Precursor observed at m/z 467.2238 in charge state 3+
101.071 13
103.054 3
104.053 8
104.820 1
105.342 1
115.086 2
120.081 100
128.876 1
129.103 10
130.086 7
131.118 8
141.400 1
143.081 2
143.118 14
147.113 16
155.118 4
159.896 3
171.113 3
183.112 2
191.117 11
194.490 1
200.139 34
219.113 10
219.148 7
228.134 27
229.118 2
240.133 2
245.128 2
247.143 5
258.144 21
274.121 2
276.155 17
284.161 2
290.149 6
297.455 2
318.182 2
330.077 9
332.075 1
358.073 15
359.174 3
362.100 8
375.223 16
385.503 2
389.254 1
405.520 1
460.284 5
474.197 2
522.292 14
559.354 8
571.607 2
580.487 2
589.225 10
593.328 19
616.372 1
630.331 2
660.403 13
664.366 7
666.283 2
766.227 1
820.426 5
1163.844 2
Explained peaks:
a1: 101.07
immonium M: 104.05
int. AA-CO: 115.09
immonium F: 120.08
y1-H2O: 129.10
y1-NH3: 130.09
int. AA: 143.08
y1: 147.11
int. FA-CO: 191.12
a2: 200.14
int. FA: 219.11
int. FV-CO: 219.15
b2: 228.13
int. VE: 229.12
int. FV: 247.14
y2-H2O: 258.14
y2: 276.16
int. FAA: 290.15
int. AFV: 318.18
b3: 359.17
int. MDD: 362.10
y3: 375.22
b4: 474.20
y4: 522.29
b5: 589.23
y5: 593.33
y6: 664.37
Ranked matches:
1) [+57.0215]-AVMDDFAAFVEK (likely)
Observed mass: 1398.650 Da

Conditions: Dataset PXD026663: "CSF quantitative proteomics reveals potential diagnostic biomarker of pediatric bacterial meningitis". This sample is of Homo sapiens origin. The peptides come from proteins digested with trypsin. Run on Q Exactive. Where isotope peaks gave a fragment's charge, it was converted to its singly charged m/z.